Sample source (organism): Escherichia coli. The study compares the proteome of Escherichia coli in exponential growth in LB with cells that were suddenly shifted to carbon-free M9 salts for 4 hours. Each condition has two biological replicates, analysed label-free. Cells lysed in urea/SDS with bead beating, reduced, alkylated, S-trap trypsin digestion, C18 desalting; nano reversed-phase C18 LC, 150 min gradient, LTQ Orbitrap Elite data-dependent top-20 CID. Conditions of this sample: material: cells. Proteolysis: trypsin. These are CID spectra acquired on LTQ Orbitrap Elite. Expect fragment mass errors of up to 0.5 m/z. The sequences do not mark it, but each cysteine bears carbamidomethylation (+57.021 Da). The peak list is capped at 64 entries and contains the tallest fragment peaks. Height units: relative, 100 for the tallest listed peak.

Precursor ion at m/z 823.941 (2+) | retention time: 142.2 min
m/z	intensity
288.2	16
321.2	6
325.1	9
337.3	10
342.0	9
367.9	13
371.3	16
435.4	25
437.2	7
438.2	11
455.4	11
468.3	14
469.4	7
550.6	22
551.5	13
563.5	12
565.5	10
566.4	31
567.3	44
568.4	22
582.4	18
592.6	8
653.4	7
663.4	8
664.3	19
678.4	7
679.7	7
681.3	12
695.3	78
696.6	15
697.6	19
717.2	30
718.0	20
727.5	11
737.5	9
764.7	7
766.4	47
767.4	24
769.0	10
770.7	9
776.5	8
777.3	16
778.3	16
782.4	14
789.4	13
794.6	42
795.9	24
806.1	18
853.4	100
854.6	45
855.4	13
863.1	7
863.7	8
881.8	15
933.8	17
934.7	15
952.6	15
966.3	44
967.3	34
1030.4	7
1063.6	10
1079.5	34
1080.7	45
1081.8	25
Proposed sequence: VNPGSIILSAEMM(+15.99)LR
Est. probability: 75%
Next best: VNPGSIILSAEM(+15.99)MLR, probability 20%
Localization is not certain.
Species: Escherichia coli | Observed mass: 1645.867 Da
Fragment matches, taking the likeliest candidate: 288.2 (y2); 435.4 (y3); 566.4 (y4); 695.3 (y5); 766.4 (y6); 853.4 (y7); 966.3 (y8); 1079.5 (y9); 455.4 (b5); 681.3 (b7); 794.6 (b8); 952.6 (b10); 678.4 (y5-NH3); 437.2 (b5-H2O); 438.2 (b5-NH3); 663.4 (b7-H2O); 776.5 (b8-H2O); 1063.6 (b11-H2O); 653.4 (a7); 767.4 (y6 iso1); 967.3 (y8 iso1)